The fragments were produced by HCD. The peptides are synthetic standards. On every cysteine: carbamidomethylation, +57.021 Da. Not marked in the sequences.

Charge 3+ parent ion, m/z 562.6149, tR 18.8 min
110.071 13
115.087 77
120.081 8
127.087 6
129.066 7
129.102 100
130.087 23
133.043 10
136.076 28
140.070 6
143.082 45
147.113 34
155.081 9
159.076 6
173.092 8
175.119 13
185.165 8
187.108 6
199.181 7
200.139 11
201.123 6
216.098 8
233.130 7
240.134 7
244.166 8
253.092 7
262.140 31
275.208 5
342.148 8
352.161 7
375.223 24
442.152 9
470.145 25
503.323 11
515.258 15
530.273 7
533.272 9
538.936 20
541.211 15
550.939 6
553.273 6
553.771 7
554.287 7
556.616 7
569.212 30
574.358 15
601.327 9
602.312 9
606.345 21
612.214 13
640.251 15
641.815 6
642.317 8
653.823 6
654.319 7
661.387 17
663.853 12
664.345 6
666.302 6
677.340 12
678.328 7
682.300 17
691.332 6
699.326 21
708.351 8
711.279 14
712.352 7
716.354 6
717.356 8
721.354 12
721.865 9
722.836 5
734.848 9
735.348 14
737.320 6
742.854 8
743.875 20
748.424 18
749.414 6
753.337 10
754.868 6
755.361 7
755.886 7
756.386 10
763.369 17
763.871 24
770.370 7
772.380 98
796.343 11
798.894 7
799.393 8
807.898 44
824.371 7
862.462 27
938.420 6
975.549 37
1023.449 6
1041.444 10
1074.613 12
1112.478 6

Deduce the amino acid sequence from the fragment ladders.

Precursor m/z 562.6149 at 3+ works out to 1684.823 Da neutral mass.

y ions in order from the C-terminus, measured from water plus a proton (19.018):
y1 147.113: +128.095 = K
y2 262.140: +115.027 = D
y3 375.223: +113.083 = L/I
y4 503.323: +128.100 = K
y5 574.358: +71.035 = A
y6 661.387: +87.029 = S
y7 748.424: +87.037 = S
y8 862.462: +114.038 = N
y9 975.549: +113.087 = L/I
y10 1074.613: +99.064 = V
Final y -> MH+: 611.22 = a gap of unknown composition

The b series is read from the N-terminus and starts from a proton (1.007):
b2 143.082: +142.075 = perhaps A + A
b? 612.214: +469.132 = a gap of unknown composition
b? 711.279: +99.065 = V
b? 824.371: +113.092 = L/I
b? 938.420: +114.049 = N
b? 1112.478: +174.058 = perhaps S + S

So far the sequence reads (142.075 Da)(469.132 Da)VLNSSAKLDK, with masses in place of the unread parts. L stands for leucine or isoleucine, which have the same mass.

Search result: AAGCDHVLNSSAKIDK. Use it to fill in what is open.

142.075: AA, 142.074 by calculation
469.132: GC(cam)DH, 469.138 by calculation
Total: 1684.820 Da calculated, 1684.823 Da from the precursor.

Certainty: 99%
Peak labels: y1-18 (129.102) | y14^2+ (772.380) | a2 (115.087) | b2 (143.082) | y15^2+ (807.898) | y9 (975.549) | y1 (147.113) | y2 (262.140) | y8 (862.462) | int GCDH (470.145) | y14-17^2+ (763.871) | y3 (375.223) | y1-17 (130.087) | y11^2+ (606.345) | y13^2+ (743.875) | y15^3+ (538.936) | y7 (748.424) | y6 (661.387) | y14-18^2+ (763.369) | y14^3+ (515.258) | y5 (574.358) | y13-17^2+ (735.348) | b7 (711.279) | immonium H (110.071) | b6 (612.214) | y10 (1074.613) | y12^2+ (663.853) | int AK (200.139) | y4 (503.323) | immonium C(cam) (133.043) | y15-17^2+ (799.393) | int DH (253.092) | p-18^3+ (556.616) | b15^2+ (770.370) | int DHV (352.161) | y15-18^2+ (798.894) | b8 (824.371) | int AG (129.066) | b11 (1112.478) | b9 (938.420) | int SA (159.076)